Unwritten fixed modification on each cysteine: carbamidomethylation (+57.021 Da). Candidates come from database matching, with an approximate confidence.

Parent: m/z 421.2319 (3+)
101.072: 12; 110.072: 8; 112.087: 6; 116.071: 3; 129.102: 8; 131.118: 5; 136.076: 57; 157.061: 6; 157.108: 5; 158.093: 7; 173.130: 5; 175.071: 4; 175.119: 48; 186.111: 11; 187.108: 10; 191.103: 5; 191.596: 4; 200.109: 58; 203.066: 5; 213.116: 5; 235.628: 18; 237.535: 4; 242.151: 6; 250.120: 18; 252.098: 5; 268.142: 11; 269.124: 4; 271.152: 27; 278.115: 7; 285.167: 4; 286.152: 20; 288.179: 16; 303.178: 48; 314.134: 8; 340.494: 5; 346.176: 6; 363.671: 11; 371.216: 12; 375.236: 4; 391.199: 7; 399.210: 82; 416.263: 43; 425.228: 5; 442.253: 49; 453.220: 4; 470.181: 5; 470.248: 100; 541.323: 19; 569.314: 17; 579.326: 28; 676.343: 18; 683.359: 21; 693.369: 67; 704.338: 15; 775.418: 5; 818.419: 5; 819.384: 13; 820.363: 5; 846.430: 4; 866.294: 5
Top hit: RNQAVNYIQR
Match probability: 99%
Next best: nothing close
Elemental formula: C53H88N20O16
Explained intensity: 81%
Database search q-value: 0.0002
Species: Salmo salar
Neutral mass: 1260.674 Da
Order not fixed by the main ion series: R1-N2
Assignments:
175.119: y1
303.178: y2
416.263: y3
579.326: y4
693.369: y5
271.152: b2
399.210: b3
200.109: b3^2
470.248: b4
235.628: b4^2
569.314: b5
683.359: b6
846.430: b7
157.108: y1-18
158.093: y1-17
285.167: y2-18
286.152: y2-17
676.343: y5-17
775.418: y6-17
191.103: b3-18^2
191.596: b3-17^2
453.220: b4-17
371.216: a3
442.253: a4
541.323: a5
242.151: internal IQ
250.120: internal NY-28
278.115: internal NY
391.199: internal NYI
101.072: imm(Q)
112.087: imm(R-17)
136.076: imm(Y)

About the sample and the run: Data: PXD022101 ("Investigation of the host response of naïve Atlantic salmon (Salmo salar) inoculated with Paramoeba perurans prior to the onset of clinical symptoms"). The sample under study is from Salmo salar. Sample conditions: material: blood serum. Enzyme: trypsin. Fragmentation was carried out by HCD, with Q Exactive as the instrument.